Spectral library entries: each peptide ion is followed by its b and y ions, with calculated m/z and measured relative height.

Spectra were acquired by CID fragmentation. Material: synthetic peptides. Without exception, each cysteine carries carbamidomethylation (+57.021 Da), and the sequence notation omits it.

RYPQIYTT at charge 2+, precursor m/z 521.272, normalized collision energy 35
461.743	100.0 b7(2+)
821.430	31.1 b6
658.367	22.2 b5
411.219	13.3 b6(2+)
922.478	13.3 b7
221.113	11.1 y2
384.177	8.9 y3
320.172	6.7 b2
545.283	4.4 b4
722.372	4.4 y6
497.261	2.2 y4

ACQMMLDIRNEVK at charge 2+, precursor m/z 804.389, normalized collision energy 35
758.452	100.0 y6
1362.596	44.0 b11
873.479	39.0 y7
986.563	33.0 y8
1117.603	33.0 y9
645.368	28.0 y5
1461.665	25.0 b12
688.855	20.0 y11(2+)
1248.644	19.0 y10
850.326	18.0 b7
491.174	14.0 b4
1119.511	13.0 b9
360.134	12.0 b3
622.215	12.0 b5
735.299	12.0 b6
681.802	9.0 b11(2+)
768.870	9.0 y12(2+)
246.181	7.0 y2
1376.703	7.0 y11
489.267	6.0 y4
559.305	6.0 y9(2+)
731.336	6.0 b12(2+)
963.410	6.0 b8
1233.554	5.0 b10
624.826	4.0 y10(2+)
617.280	3.0 b10(2+)
232.075	2.0 b2
375.224	2.0 y3
560.259	2.0 b9(2+)

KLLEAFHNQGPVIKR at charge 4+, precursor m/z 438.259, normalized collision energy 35
541.293	100.0 b9(2+)
503.616	95.0 y13(3+)
698.378	48.0 y12(2+)
633.857	32.0 y11(2+)
456.275	25.0 y8(2+)
422.907	24.0 y11(3+)
350.205	22.0 y9(3+)
524.804	21.0 y9(2+)
416.298	17.0 y3
465.921	15.0 y12(3+)
569.804	15.0 b10(2+)
420.242	10.0 b7(2+)
754.920	9.0 y13(2+)
598.338	8.0 y10(2+)
303.214	7.0 y2
306.713	6.0 y5(2+)
335.224	6.0 y6(2+)
399.253	6.0 y7(2+)
612.419	6.0 y5
242.660	5.0 b4(2+)
669.441	5.0 y6
702.419	5.0 b6
175.119	4.0 y1
477.264	4.0 b8(2+)
515.366	4.0 y4
555.350	4.0 b5
667.864	4.0 b12(2+)
355.270	3.0 b3
361.198	3.0 b9(3+)
412.556	3.0 b11(3+)
525.972	3.0 b14(3+)
208.653	2.0 y3(2+)
304.519	2.0 y8(3+)
380.205	2.0 b10(3+)
484.313	2.0 b4
242.186	1.0 b2

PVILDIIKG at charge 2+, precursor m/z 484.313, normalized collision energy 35
771.497	100.0 y7
197.128	34.0 b2
658.413	30.0 y6
764.492	23.0 b7
310.213	15.0 b3
545.329	15.0 y5
651.408	15.0 b6
538.324	13.0 b5
430.302	12.0 y4
204.134	9.0 y2
423.297	7.0 b4
870.566	7.0 y8
317.218	3.0 y3
446.797	3.0 b8(2+)
386.252	2.0 y7(2+)

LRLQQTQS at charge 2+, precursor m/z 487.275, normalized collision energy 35
434.754	100.0 b7(2+)
639.394	23.0 b5
511.335	15.0 b4
740.441	15.0 b6
430.733	13.0 y7(2+)
704.357	10.0 y6
270.192	9.0 b2
335.156	9.0 y3
370.724	9.0 b6(2+)
463.215	8.0 y4
234.108	4.0 y2
383.277	3.0 b3
868.500	2.0 b7
591.273	1.0 y5

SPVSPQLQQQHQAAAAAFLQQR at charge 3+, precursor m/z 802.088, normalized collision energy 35
1017.535	100.0 y18(2+)
1061.051	67.0 y19(2+)
904.500	15.0 y8
1110.585	15.0 y20(2+)
691.389	13.0 y5
784.408	12.0 y14(2+)
833.463	12.0 y7
715.363	11.0 b13(2+)
762.426	11.0 y6
786.400	11.0 b15(2+)
975.537	11.0 y9
848.437	9.0 y15(2+)
857.437	9.0 b17(2+)
1046.574	9.0 y10
679.844	8.0 b12(2+)
750.881	8.0 b14(2+)
371.193	6.0 b4
544.320	6.0 y4
821.918	6.0 b16(2+)
987.513	6.0 b19(2+)
431.236	4.0 y3
656.349	4.0 y12(2+)
1051.542	4.0 b20(2+)
284.160	3.0 b3
709.388	3.0 b7
720.379	3.0 y13(2+)
930.971	3.0 b18(2+)
1115.572	3.0 b21(2+)
1174.633	3.0 y11
837.446	2.0 b8
303.178	1.0 y2
596.304	1.0 b6
969.009	1.0 y17(2+)
1093.564	1.0 b10
1230.623	1.0 b11

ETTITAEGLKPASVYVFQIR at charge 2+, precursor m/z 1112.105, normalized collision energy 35
1179.652	100.0 y10
1307.747	23.0 y11
1477.853	18.0 y13
825.462	6.0 y6
1606.895	6.0 y14
889.994	5.0 y16(2+)
1011.562	5.0 y8
1420.831	5.0 y12
803.378	4.0 b8
997.060	4.0 y18(2+)
1047.583	4.0 y19(2+)
1778.980	4.0 y16
563.330	3.0 y4
839.470	3.0 y15(2+)
916.462	3.0 b9
924.530	3.0 y7
1082.599	3.0 y9
1677.932	3.0 y15
662.398	2.0 y5
739.430	2.0 y13(2+)
946.536	2.0 y17(2+)
654.377	1.0 y11(2+)
710.919	1.0 y12(2+)
746.357	1.0 b7
803.951	1.0 y14(2+)
1044.557	1.0 b10
1398.747	1.0 b14
1660.879	1.0 b16

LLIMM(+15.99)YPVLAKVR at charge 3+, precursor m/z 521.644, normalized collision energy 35
668.878	100.0 y11(2+)
612.336	39.0 y10(2+)
227.175	17.1 b2
546.815	12.2 y9(2+)
473.319	9.8 y4
725.420	9.8 y12(2+)
340.259	4.9 b3
391.766	2.4 y7(2+)
782.525	2.4 y7

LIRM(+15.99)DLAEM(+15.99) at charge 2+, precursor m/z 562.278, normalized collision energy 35
958.503	100.0 b8
829.460	88.0 b7
758.423	63.0 b6
530.312	32.0 b4
897.380	25.0 y7
366.133	23.0 y3
479.217	21.0 y4
295.096	20.0 y2
645.339	13.0 b5
166.053	12.0 y1
741.279	9.0 y6
383.277	8.0 b3
415.234	7.0 b7(2+)
227.175	4.0 b2
505.736	3.0 y8(2+)
449.194	2.0 y7(2+)
594.244	2.0 y5
265.660	1.0 b4(2+)

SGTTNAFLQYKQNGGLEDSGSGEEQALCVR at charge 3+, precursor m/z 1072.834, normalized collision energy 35
1061.504	100.0 y9
1269.598	99.0 y23(2+)
1343.132	95.8 y24(2+)
1148.536	80.2 y10
1205.558	69.8 y11
1292.590	66.7 y12
434.218	55.2 y3
875.440	52.1 y7
1407.617	50.0 y13
962.955	44.8 b18(2+)
1378.651	44.8 y25(2+)
1392.141	42.7 b27(2+)
618.339	40.6 y5
1213.056	37.5 y22(2+)
547.302	33.3 y4
1006.471	33.3 b19(2+)
746.398	32.3 y6
1004.483	32.3 y8
1536.659	32.3 y14
1003.448	29.2 y19(2+)
1335.599	28.1 b26(2+)
1435.672	28.1 y26(2+)
1034.982	27.1 b20(2+)
1236.052	24.0 b24(2+)
905.442	22.9 b17(2+)
882.397	19.8 y17(2+)
920.447	19.8 b9
1453.707	19.8 b13
939.418	18.8 y18(2+)
1339.664	15.6 b12
792.389	13.5 b8
1521.691	13.5 b29(2+)
1171.530	12.5 b23(2+)
1211.605	11.5 b11
840.921	10.4 b16(2+)
1083.510	10.4 b10
727.357	9.4 b13(2+)
1300.081	9.4 b25(2+)
1510.729	9.4 b14
1680.834	9.4 b16
532.236	8.3 b6
853.886	8.3 y16(2+)
679.305	7.3 b7
825.375	7.3 y15(2+)
1567.750	6.2 b15
646.799	5.2 y12(2+)
768.833	5.2 y14(2+)
784.379	5.2 b15(2+)
1472.157	5.2 b28(2+)
1486.196	5.2 y27(2+)
1107.009	4.2 b22(2+)
1763.786	4.2 y17
1809.877	4.2 b17
461.199	3.1 b5
574.772	3.1 y10(2+)
1649.744	3.1 y15
502.745	2.1 y8(2+)
531.256	2.1 y9(2+)
603.283	2.1 y11(2+)
606.306	2.1 b11(2+)
670.336	2.1 b12(2+)
704.312	2.1 y13(2+)
755.868	2.1 b14(2+)
1078.498	2.1 b21(2+)
1706.765	2.1 y16
1924.904	2.1 b18